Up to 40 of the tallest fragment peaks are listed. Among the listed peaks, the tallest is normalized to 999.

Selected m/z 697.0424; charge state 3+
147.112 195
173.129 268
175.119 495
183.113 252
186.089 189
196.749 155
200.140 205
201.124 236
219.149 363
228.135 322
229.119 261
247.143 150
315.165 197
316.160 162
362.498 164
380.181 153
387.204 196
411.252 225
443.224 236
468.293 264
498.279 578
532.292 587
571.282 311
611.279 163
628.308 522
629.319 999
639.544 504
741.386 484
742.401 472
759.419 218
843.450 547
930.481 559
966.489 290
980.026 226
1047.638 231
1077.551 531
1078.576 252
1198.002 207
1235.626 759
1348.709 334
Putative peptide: [Carbamidomethyl]-LGNTQGIISAFSTIMSVHR (prob. 0.70)
Precursor neutral mass: 2088.105 Da
Labelled peaks:
147.112 195 ?
173.129 268 internal IS-CO
175.119 495 y1
183.113 252 internal IS-H2O
186.089 189 internal QG
196.749 155 ?
200.140 205 a2
201.124 236 internal IS
219.149 363 ?
228.135 322 b2
229.119 261 ?
247.143 150 ?
315.165 197 y5++
316.160 162 ?
362.498 164 ?
380.181 153 ?
387.204 196 ?
411.252 225 y3
443.224 236 b4
468.293 264 ?
498.279 578 y4
532.292 587 ?
571.282 311 b5
611.279 163 b6-NH3
628.308 522 b6
629.319 999 y5
639.544 504 ?
741.386 484 b7
742.401 472 y6
759.419 218 ?
843.450 547 y7
930.481 559 y8
966.489 290 ?
980.026 226 ?
1047.638 231 ?
1077.551 531 y9
1078.576 252 ?
1198.002 207 ?
1235.626 759 y11
1348.709 334 y12

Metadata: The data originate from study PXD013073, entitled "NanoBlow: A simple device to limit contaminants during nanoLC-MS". Origin (species): Mus musculus. Sample conditions: material: brain tryptic digest; dose: 100 ng peptide injected. Digestion protease: trypsin. Data were collected with HCD fragmentation on Q Exactive.